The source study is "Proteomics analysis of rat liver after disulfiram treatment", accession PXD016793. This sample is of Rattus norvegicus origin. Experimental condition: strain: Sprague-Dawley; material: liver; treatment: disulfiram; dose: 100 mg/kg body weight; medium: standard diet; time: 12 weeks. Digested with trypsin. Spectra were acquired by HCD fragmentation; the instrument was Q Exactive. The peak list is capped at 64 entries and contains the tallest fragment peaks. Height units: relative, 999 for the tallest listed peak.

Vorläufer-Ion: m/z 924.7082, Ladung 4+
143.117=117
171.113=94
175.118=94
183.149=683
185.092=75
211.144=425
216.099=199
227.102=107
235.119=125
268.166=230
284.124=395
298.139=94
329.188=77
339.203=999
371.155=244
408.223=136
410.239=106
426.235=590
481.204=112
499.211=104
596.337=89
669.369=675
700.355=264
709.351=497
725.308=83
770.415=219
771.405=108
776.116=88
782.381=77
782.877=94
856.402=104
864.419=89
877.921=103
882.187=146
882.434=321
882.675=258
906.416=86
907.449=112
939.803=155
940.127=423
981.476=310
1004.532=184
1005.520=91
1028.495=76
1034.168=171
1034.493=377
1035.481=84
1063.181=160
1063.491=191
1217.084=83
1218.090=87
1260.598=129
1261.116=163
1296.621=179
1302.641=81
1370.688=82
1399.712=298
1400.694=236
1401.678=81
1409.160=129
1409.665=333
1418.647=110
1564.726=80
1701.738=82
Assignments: int(PIQ) = 339.203 | y7 = 669.369 | int(PIQS) = 426.235 | int(PAD) = 284.124 | y29^2 13C = 1409.665 | y20^2 = 981.476 | y15 = 1399.712 | y15^2 = 700.355 | int(SPAD) = 371.155 | y29-NH3^2 = 1400.694 | b3 = 268.166 | y8 = 770.415 | int(ASG) = 216.099 | y10 = 1004.532 | y32^3 = 1034.168 | y33^3 = 1063.181 | y29^3 = 939.803 | y26^2 = 1260.598 | y29^2 = 1409.160 | a2 = 143.117 | y28^3 = 907.449 | y1 = 175.118 | b2 = 171.113 | int(PEA) = 298.139 | b6 = 596.337 | y18^2 = 864.419 | y25^2 = 1217.084 | y14 = 1302.641
Candidate: AVPIQSPADPEASGATELPHEQAPGPGSPHTPASPAAR (fairly high, 90%)
Mods: none; Elemental formula: C159H247N47O55; Error: +1.7 ppm; Explained intensity: 53%; Backbone bonds with an ion: 16 of 37; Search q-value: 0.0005; Protein's organism: Rattus norvegicus; Residues whose order the peaks leave open: A1-V2, I4-Q5, P7-D9, E11-A12, G14-L18, P19-H20, E21-A23, G25-S28, P29-H30, P32-A37